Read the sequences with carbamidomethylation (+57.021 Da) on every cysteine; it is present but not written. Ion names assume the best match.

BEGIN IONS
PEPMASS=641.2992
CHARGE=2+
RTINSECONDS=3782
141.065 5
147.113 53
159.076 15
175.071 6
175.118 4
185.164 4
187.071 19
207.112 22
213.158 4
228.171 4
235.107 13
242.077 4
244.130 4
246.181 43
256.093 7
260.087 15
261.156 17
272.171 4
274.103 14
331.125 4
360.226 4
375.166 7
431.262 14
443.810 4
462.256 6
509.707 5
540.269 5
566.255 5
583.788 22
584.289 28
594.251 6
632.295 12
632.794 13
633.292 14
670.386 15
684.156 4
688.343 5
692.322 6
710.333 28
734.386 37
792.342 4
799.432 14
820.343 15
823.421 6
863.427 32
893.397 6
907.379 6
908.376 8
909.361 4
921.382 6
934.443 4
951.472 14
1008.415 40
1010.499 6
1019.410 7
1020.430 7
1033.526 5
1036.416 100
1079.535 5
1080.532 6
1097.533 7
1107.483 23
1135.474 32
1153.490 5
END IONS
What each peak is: y1 +K (147.113) | y2 +V (246.181) | y4 +SE (462.256) | y6 +PE(+21.98) (710.333) | y7 +L (823.421) | y8 +Q (951.472) | y10 +GA (1079.535) | y10++ (540.269) | y11++ +S (583.788) | b3 +DSG (260.087) | b4 +A (331.125) | b8 (820.343) | b9 +S (907.379) | b10 +E (1036.416) | b11 +V (1135.474) | y2-H2O (228.171) | y6-H2O (692.322) | y8-NH3 (934.443) | b3-H2O (242.077) | a2 (175.071) | p-H2O++ (632.295) | y11++ isotope (584.289) | p-H2O++ isotope (632.794) | p-H2O++ 2nd isotope (633.292)
Putative peptide: DSGAQLPESEVK with a sodium ion in place of a proton (+21.982 Da) (unlocalised)
Probability correct: 90%

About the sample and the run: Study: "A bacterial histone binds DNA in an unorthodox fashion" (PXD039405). Protease for the digest: trypsin. Fragmentation by HCD.